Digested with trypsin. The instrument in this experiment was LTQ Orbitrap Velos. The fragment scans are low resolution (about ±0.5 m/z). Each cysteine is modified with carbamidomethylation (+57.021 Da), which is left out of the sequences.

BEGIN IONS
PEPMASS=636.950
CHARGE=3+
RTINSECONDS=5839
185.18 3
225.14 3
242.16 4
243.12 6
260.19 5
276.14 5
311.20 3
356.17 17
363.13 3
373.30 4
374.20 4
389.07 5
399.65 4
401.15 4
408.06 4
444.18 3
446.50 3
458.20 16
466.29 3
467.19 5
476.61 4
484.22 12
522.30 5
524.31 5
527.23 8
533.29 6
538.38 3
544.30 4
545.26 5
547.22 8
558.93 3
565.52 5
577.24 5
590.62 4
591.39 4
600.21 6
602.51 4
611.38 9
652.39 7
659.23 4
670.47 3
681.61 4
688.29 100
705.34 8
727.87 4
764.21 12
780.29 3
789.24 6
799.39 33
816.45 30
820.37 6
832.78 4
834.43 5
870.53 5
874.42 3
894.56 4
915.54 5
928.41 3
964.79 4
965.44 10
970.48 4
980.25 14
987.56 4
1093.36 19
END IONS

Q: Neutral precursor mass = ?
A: Applying (m/z − 1.00728) × 3 yields 1907.828 Da.

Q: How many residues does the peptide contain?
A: The peptide is 16 residues long.

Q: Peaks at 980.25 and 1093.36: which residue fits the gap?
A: Between the peaks lies a gap of 113.11, matching leucine or isoleucine (L/I), for which the residue mass is 113.08.

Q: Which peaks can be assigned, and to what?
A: 688.29 is y_6; 799.39 is y_7-NH3; 816.45 is y_7; 1093.36 is b_9; 356.17 is y_3; 458.20 is b_4; 980.25 is b_8; 484.22 is y_4; 611.38 is b_10^2; 705.34 is b_6; 547.22 is b_9^2; 527.23 is b_5-H2O; 820.37 is b_7; 243.12 is y_2; 467.19 is y_4-NH3; 311.20 is b_3-H2O; 225.14 is y_2-H2O; 466.29 is y_4-H2O

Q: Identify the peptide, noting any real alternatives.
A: {"KEAESCDCLQGFQLSH": "99%"}

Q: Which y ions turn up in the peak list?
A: y2, y3, y4, y6 and y7.